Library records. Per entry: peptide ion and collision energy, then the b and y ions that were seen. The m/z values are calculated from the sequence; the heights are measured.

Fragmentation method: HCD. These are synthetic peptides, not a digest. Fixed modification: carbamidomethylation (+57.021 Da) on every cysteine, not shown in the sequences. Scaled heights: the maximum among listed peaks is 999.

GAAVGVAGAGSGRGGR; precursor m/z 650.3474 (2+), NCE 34
129.066	160	b_2
175.119	140	y_1
200.103	999	b_3
232.140	20	y_2
289.162	160	y_3
299.171	190	b_4
356.193	470	b_5
359.191	30	y_8 2+
387.702	100	y_9 2+
423.220	160	y_10 2+
445.263	10	y_4
455.261	140	b_6
472.755	110	y_11 2+
501.265	350	y_12 2+
502.284	30	y_5
526.298	50	b_7
550.800	450	y_13 2+
583.320	10	b_8
586.318	290	y_14 2+
589.316	20	y_6
621.837	70	y_15 2+
646.338	120	y_7
654.357	20	b_9
717.375	70	y_8
774.397	280	y_9
845.434	509	y_10
944.502	90	y_11
1001.523	320	y_12
1011.533	50	b_13
1100.592	30	y_13
1125.576	50	b_15

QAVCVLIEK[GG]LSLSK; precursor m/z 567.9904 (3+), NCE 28
147.113	130	y_1
200.103	100	b_2
234.145	340	y_2
299.171	100	b_3
347.229	200	y_3
395.245	270	y_6 2+
434.261	539	y_4
459.202	70	b_4
459.766	380	y_7 2+
516.308	839	y_8 2+
547.345	549	y_5
558.270	270	b_5
572.850	470	y_9 2+
622.385	330	y_10 2+
671.354	300	b_6
702.400	859	y_11 2+
751.934	300	y_12 2+
784.439	70	b_7
787.453	100	y_13 2+
789.483	420	y_6
913.481	70	b_8
918.525	999	y_7
1031.609	599	y_8
1144.694	220	y_9
1243.762	40	y_10

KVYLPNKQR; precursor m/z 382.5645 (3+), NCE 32
175.119	180	y_1
216.140	20	y_3 2+
228.171	20	b_2
273.161	10	y_4 2+
303.178	220	y_2
321.688	400	y_5 2+
378.230	90	y_6 2+
391.234	60	b_3
431.272	250	y_3
459.761	40	y_7 2+
504.318	110	b_4
509.296	40	y_8 2+
545.315	300	y_4
642.368	999	y_5
755.452	150	y_6
918.516	50	y_7

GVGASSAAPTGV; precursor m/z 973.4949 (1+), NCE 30
214.119	30	b_3
276.155	80	y_3
285.156	80	b_4
372.188	70	b_5
373.208	999	y_4
444.245	380	y_5
459.220	30	b_6
530.257	140	b_7
601.294	230	b_8
698.347	30	b_9
799.394	30	b_10
817.405	20	y_10

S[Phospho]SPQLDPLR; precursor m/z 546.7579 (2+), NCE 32
175.119	130	y_1
371.216	10	y_6 2+
385.256	969	y_3
419.743	979	y_7 2+
463.259	40	y_8 2+
500.283	230	y_4
613.367	410	y_5
741.425	999	y_6
838.478	210	y_7
925.510	30	y_8

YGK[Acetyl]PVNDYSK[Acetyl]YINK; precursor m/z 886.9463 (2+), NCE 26
147.113	20	y_1
221.092	20	b_2
261.156	110	y_2
374.240	50	y_3
391.198	939	b_3
488.250	20	b_4
537.303	80	y_4
587.319	50	b_5
691.851	300	y_11 2+
701.362	10	b_6
707.409	40	y_5
776.904	210	y_12 2+
794.441	80	y_6
805.415	10	y_13 2+
816.389	20	b_7
957.504	90	y_7
979.452	10	b_8
1072.531	80	y_8
1186.574	200	y_9
1236.589	30	b_10
1285.642	50	y_10
1382.695	999	y_11
1399.653	20	b_11
1512.737	10	b_12

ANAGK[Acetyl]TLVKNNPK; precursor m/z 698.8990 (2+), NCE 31
147.113	130	y_1
186.087	539	b_2
244.166	569	y_2
257.124	150	b_3
358.208	330	y_3
472.251	180	y_4
484.251	130	b_5
542.330	100	y_9 2+
570.840	480	y_10 2+
600.346	589	y_5
606.359	999	y_11 2+
663.380	320	y_12 2+
698.383	629	b_7
812.499	490	y_7
913.547	899	y_8
1083.652	140	y_9
1140.674	410	y_10
1153.632	430	b_11
1211.711	130	y_11

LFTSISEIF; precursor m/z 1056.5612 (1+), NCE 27
166.086	60	y_1
261.160	619	b_2
279.170	300	y_2
362.207	579	b_3
408.213	40	y_3
449.239	739	b_4
495.245	140	y_4
562.324	679	b_5
608.329	100	y_5
649.356	340	b_6
695.361	40	y_6
778.398	999	b_7
796.409	40	y_7
891.482	400	b_8

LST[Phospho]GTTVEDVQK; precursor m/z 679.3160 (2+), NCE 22
147.113	170	y_1
201.123	270	b_2
275.171	230	y_2
374.240	180	y_3
382.137	320	b_3
439.159	60	b_4
489.267	260	y_4
540.207	350	b_5
618.309	819	y_5
622.774	250	y_11 2+
641.254	70	b_6
717.378	320	y_6
740.323	100	b_7
818.425	999	y_7
869.365	90	b_8
919.473	250	y_8
976.495	619	y_9
984.392	140	b_9
1083.461	70	b_10
1157.509	140	y_10
1211.519	120	b_11
1244.541	120	y_11

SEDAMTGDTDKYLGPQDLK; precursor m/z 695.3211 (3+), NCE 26
147.113	20	y_1
217.082	350	b_2
260.197	90	y_2
332.109	220	b_3
375.224	10	y_3
403.146	120	b_4
534.186	40	b_5
600.335	50	y_5
639.340	30	y_11 2+
657.357	190	y_6
696.854	20	y_12 2+
725.365	210	y_13 2+
770.441	70	y_7
775.888	440	y_14 2+
841.409	400	y_15 2+
876.927	290	y_16 2+
933.504	40	y_8
934.441	999	y_17 2+
998.962	30	y_18 2+
1061.599	20	y_9
1314.515	20	b_12

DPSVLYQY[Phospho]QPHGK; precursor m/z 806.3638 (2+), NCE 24
204.134	120	y_2
300.119	180	b_3
341.193	30	y_3
399.187	270	b_4
438.246	270	y_4
512.271	529	b_5
566.305	110	y_5
607.274	110	y_9 2+
656.808	120	y_10 2+
675.335	330	b_6
700.324	240	y_11 2+
748.850	709	y_12 2+
803.393	160	b_7
809.334	360	y_6
937.393	380	y_7
1100.456	999	y_8
1174.482	110	b_9
1213.540	809	y_9
1312.609	100	y_10
1408.593	60	b_11

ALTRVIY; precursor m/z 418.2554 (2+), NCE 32
182.081	300	y_1
185.128	100	b_2
221.642	30	b_4 2+
295.165	30	y_2
442.277	250	b_4
541.346	340	b_5
550.335	60	y_4
651.382	999	y_5
654.430	160	b_6
764.466	130	y_6

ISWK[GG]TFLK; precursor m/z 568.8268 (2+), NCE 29
147.113	280	y_1
201.123	210	b_2
260.197	110	y_2
407.265	80	y_3
468.769	519	y_6 2+
508.313	280	y_4
512.285	280	y_7 2+
629.341	30	b_4
750.451	470	y_5
877.457	80	b_6
936.530	639	y_6
990.541	50	b_7
1023.562	999	y_7

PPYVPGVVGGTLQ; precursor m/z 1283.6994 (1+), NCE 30
147.076	30	y_1
195.113	20	b_2
260.160	40	y_2
358.176	260	b_3
457.245	629	b_4
475.251	50	y_5
554.297	40	b_5
574.320	80	y_6
611.319	120	b_6
710.387	280	b_7
809.456	340	b_8
827.462	999	y_9
866.477	40	b_9
923.499	40	b_10
926.531	90	y_10
1024.546	70	b_11
1137.630	90	b_12
1186.647	50	y_12